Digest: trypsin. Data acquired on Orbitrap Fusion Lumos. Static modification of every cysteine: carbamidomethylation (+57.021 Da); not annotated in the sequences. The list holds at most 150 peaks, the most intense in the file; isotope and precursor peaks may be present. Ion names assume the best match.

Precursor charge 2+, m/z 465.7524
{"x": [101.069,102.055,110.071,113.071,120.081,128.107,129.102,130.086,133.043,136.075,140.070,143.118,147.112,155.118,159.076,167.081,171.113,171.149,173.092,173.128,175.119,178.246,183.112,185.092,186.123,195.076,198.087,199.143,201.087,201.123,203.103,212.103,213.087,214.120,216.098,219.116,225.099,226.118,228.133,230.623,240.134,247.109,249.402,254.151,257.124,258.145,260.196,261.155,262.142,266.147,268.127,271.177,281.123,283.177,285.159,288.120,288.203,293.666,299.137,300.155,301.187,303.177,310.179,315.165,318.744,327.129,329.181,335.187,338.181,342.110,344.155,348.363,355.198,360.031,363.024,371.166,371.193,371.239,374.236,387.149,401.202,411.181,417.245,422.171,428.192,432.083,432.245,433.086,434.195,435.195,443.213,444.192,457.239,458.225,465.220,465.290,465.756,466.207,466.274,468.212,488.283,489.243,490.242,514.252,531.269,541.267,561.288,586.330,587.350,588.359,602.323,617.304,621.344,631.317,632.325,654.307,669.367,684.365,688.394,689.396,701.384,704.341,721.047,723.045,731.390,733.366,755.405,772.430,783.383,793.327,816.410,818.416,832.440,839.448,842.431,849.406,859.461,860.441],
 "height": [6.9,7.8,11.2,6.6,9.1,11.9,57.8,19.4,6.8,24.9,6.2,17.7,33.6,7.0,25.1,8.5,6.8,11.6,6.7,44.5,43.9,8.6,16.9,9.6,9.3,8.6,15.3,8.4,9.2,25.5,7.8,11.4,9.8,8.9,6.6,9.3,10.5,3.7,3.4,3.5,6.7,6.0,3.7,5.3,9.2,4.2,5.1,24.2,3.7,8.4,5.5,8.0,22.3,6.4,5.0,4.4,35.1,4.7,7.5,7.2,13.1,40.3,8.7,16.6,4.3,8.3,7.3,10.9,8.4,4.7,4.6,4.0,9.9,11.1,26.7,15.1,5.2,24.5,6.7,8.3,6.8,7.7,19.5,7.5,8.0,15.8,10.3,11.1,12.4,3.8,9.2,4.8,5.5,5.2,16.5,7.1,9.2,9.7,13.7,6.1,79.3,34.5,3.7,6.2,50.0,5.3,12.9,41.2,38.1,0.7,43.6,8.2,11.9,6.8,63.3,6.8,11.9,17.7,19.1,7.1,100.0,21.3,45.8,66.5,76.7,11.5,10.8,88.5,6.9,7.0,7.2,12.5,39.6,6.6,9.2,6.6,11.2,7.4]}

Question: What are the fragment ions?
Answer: 772.43: y(7) | 488.28: y(4) | 175.12: y(1) | 587.35: y(5) | 288.20: y(2) | 159.08: b(2) | 417.25: y(3) | 684.37: y(6)-NH3 | 212.10: b(3)-H2O | 859.46: y(8) | 755.41: y(7)-NH3 | 465.76: precursor 2+ | 842.43: y(8)-NH3 | 327.13: b(4)-NH3 | 271.18: y(2)-NH3 | 102.06: E immonium | 300.16: int. VAE | 457.24: precursor-NH3 2+ | 344.16: b(4) | 588.36: y(5) iso1

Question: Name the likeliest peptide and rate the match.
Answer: ASANVAELR
Probability correct: 99%
Next best: none close
Looks chimeric with: VTVAEEGVK (2+), giving 147.11: y(1) | 201.12: b(2) | 432.25: y(4) | 561.29: y(5) | 632.33: y(6) | 731.39: y(7) | 832.44: y(8)